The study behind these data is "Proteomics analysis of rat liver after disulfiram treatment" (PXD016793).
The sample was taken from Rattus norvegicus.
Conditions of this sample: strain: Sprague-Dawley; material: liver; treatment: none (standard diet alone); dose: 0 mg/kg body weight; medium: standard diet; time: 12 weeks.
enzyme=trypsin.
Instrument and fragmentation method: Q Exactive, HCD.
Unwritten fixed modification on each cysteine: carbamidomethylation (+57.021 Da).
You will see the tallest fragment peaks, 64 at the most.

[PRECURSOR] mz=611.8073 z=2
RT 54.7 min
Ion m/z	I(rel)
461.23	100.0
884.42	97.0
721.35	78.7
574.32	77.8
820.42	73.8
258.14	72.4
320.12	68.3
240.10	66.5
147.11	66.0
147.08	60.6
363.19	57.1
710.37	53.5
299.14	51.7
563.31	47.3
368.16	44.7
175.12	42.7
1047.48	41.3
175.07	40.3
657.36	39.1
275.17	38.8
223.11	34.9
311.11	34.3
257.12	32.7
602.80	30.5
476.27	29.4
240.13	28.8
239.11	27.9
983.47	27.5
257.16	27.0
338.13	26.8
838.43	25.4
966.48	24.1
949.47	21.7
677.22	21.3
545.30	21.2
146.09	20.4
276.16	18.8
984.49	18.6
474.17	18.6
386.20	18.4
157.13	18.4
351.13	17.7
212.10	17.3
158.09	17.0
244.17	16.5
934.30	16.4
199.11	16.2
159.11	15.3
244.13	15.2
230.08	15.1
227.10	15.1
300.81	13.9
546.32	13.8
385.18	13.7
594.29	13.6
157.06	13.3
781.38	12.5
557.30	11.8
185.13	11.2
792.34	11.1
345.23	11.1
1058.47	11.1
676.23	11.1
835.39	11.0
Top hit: QQQQFSLSEK (99%)
Mods: none; Formula: C52H83N15O19; Calculated mass: 1221.5990 Da; Matched intensity: 35%; Backbone bonds with an ion: 8 of 9; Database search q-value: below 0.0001; Taxon: Rattus norvegicus; Order taken from the database: none
Fragment annotation: 820.42 is y7-H2O, 258.14 is y2-H2O, 240.10 is b2-NH3, 147.11 is y1, 363.19 is y3, 710.37 is y6, 563.31 is y5, 368.16 is b3-NH3, 257.12 is b2, 602.80 is precursor-H2O^2, 476.27 is y4, 239.11 is b2-H2O, 838.43 is y7, 966.48 is y8, 949.47 is y8-NH3, 545.30 is y5-H2O, 276.16 is y2, 385.18 is b3